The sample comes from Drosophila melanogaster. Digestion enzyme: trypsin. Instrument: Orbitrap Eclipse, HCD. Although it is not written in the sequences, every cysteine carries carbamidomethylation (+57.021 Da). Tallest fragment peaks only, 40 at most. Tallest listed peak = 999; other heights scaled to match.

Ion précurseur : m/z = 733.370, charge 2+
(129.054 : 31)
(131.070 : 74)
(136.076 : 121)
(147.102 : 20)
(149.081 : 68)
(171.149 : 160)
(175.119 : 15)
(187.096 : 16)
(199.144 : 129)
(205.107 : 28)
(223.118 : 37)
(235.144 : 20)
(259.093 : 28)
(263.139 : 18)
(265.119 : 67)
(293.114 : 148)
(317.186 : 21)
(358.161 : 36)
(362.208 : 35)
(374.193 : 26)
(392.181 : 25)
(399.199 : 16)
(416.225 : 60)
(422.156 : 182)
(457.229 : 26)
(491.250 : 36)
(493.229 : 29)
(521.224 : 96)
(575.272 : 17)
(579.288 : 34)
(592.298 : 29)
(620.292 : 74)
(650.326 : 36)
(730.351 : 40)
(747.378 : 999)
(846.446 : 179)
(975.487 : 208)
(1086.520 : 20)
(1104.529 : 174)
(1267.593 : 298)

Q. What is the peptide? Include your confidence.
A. VVYEEVPAYGPSR (near certain, 99%)

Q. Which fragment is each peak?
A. y1 = 175.119; y4 = 416.225; y5 = 579.288; y6 = 650.326; y7 = 747.378; y7^2 = 374.193; y8 = 846.446; y9 = 975.487; y10 = 1104.529; y11 = 1267.593; b2 = 199.144; b3 = 362.208; b4 = 491.250; b5 = 620.292; y4-NH3 = 399.199; y7-NH3 = 730.351; y10-H2O = 1086.520; a2 = 171.149; a5 = 592.298; int. VY-CO = 235.144; int. EE = 259.093; int. VY = 263.139; int. YE-CO = 265.119; int. YE = 293.114; int. EEV = 358.161; int. VYE = 392.181; int. YEE = 422.156; int. VYEE = 521.224; imm Y = 136.076

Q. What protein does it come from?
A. Chorion protein S15 (Cp15, P07185), residues 42 to 54.

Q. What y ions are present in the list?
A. y1, y4, y5, y6, y7, y8, y9, y10 and y11.

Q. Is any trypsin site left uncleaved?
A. No, none.

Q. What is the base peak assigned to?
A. That peak, m/z 747.378, is y7: the last 7 residues (PAYGPSR), charge 1+.